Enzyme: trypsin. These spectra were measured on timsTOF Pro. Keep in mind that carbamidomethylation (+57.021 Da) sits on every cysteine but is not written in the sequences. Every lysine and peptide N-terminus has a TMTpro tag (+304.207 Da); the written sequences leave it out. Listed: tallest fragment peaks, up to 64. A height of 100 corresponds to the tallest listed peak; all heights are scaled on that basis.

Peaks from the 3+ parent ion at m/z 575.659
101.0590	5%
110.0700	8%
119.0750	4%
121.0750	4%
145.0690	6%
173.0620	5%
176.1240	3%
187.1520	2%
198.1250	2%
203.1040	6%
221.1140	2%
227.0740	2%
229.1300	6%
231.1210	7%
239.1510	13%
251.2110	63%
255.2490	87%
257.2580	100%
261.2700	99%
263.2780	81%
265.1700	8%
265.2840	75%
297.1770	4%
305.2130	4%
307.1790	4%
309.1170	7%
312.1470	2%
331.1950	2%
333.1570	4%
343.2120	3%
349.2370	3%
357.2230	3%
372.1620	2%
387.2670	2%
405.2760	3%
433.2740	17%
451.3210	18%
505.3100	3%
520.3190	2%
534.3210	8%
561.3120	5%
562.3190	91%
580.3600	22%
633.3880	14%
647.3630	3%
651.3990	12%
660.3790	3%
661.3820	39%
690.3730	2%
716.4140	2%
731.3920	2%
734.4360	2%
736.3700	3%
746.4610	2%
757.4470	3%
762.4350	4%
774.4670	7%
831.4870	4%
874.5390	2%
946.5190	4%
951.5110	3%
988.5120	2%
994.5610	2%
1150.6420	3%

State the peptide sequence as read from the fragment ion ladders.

Neutral precursor mass: 1723.955 Da, from m/z 575.659 at charge 3+.

The y ladder begins at 19.018 (water plus a proton) and is read from the C-terminus:
y1 451.3210: +432.3032 = K(+304.21)
y2 580.3600: +129.0390 = E
y3 651.3990: +71.0390 = A
y(n) 951.5110: +300.1120 = a gap that may be H + Y, or N + W (this step gives no order)
What is left from the last y ion to MH+: 773.45 = a stretch that the mass alone does not identify

The b series is read from the N-terminus and starts from a proton (1.007):
b1 433.2740: +432.2667 = Q with the terminal +304.21
b2 562.3190: +129.0450 = E
b3 661.3820: +99.0630 = V
b4 774.4670: +113.0850 = L/I
b5 831.4870: +57.0200 = G
b6 946.5190: +115.0320 = D

The complement of y 651.3990 lies 128.05 from b 946.5190: Q

QEVIGDQAEK, calculated mass 1723.960 Da, is the peptide that was matched. The steps do not tell L from I, so the letters chosen there are not shown by the ladders.

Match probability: 99%
Fragment annotation: 562.3190 (b2), 661.3820 (b3), 580.3600 (y2), 451.3210 (y1), 433.2740 (b1), 633.3880 (a3), 651.3990 (y3), 534.3210 (a2), 774.4670 (b4), 946.5190 (b6), 831.4870 (b5), 305.2130 (tag ion), 762.4350 (y4-NH3), 951.5110 (y6), 405.2760 (a1), 757.4470 (b4-NH3)